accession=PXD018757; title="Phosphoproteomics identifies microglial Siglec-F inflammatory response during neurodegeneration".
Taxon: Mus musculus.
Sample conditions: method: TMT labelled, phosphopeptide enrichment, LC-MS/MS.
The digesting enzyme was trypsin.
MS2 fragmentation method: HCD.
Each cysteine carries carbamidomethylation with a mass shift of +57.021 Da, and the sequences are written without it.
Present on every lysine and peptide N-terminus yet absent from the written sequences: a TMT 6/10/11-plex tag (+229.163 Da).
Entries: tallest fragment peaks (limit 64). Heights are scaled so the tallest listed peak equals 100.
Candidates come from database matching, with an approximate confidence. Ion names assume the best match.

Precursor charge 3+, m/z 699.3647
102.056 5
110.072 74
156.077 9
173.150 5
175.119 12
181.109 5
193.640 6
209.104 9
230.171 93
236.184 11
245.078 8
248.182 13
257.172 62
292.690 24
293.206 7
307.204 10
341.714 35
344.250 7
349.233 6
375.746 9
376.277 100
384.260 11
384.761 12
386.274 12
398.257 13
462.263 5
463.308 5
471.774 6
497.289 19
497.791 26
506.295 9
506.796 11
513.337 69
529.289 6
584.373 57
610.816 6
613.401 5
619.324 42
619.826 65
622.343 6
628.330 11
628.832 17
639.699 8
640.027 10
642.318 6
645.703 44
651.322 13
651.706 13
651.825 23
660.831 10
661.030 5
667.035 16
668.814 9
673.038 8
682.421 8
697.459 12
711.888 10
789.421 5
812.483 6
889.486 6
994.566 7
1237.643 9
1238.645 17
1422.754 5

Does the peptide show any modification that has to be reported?
Reportable modification: yes; phosphorylation on S4 and oxidation on M6.

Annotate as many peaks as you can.
Imm-E (102.056), Imm-H (110.072), int AH-CO (181.109), b1++ (193.640), int AH (209.104), tag ion (230.171), int DE (245.078), y2++ (257.172), y3++ (292.690), b3++ (307.204), b4-H3PO4++ (341.714), y4++ (349.233), y1 (376.277), b1 (386.274), b5-H3PO4++ (398.257), y6-H2O++ (462.263), b6-H3PO4++ (471.774), y2 (513.337), b7-H3PO4++ (529.289), y3 (584.373), b3 (613.401), b9-H3PO4++ (651.322), b4-H3PO4 (682.421), y4 (697.459), y5 (812.483)

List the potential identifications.
RINS[Phospho]LM[Oxidation]DEDIAHK
Estimated confidence: high, 99%

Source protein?
Glutamate receptor ionotropic, delta-1 (Grid1, Q61627), residues 879 to 891.

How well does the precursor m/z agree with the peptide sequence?
The m/z should be 699.3586 in theory, so the error is +8.8 ppm.

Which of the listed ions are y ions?
y1, y2, y3, y4 and y5.

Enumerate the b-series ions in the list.
b1 and b3.